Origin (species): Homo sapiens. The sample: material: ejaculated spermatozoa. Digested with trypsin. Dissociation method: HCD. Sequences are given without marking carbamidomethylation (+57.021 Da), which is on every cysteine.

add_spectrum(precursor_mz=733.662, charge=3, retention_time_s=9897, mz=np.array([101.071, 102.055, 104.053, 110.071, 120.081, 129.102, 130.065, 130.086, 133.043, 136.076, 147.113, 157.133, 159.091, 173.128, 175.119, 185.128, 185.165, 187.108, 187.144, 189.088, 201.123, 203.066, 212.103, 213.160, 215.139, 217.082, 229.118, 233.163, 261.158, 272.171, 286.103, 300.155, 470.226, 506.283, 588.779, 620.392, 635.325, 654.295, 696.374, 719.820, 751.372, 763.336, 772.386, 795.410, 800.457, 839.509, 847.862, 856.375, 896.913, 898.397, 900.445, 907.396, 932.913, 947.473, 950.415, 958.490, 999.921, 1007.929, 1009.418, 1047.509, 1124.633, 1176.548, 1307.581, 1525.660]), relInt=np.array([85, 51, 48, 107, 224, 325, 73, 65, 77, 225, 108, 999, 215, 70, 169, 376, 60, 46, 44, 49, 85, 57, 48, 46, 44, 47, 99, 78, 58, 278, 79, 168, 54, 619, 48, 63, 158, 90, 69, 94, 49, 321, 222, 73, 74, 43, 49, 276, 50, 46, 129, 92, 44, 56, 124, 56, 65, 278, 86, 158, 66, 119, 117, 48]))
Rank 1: ALDSTWSMMEFQHEPHPR
Conf.: 0.99
Chemical formula: C96H139N27O29S2
Theoretical neutral mass: 2197.9673 Da
Explained intensity: 71%
From protein: Dynein axonemal heavy chain 17 (DNAH17, Q9UFH2)
Protein positions: 1416-1433
Stretches of unproven order: A1-L2, S4-T5, P15-H16
Fragment matches:
101.071	imm Q
102.055	imm E
104.053	imm M
110.071	imm H
120.081	imm F
157.133	a2
159.091	imm W
175.119	y1
185.128	b2
189.088	internal ST
201.123	internal LD-CO
203.066	internal DS
229.118	internal LD
272.171	y2
300.155	b3
470.226	b5-H2O
506.283	y4
588.779	y9²⁺
635.325	y5
654.295	y10²⁺
719.820	y11²⁺
763.336	y12²⁺
772.386	y6
847.862	y13-NH3²⁺
856.375	y13²⁺
900.445	y7
950.415	y15²⁺
1007.929	y16²⁺
1047.509	y8
1176.548	y9
1307.581	y10
1525.660	y12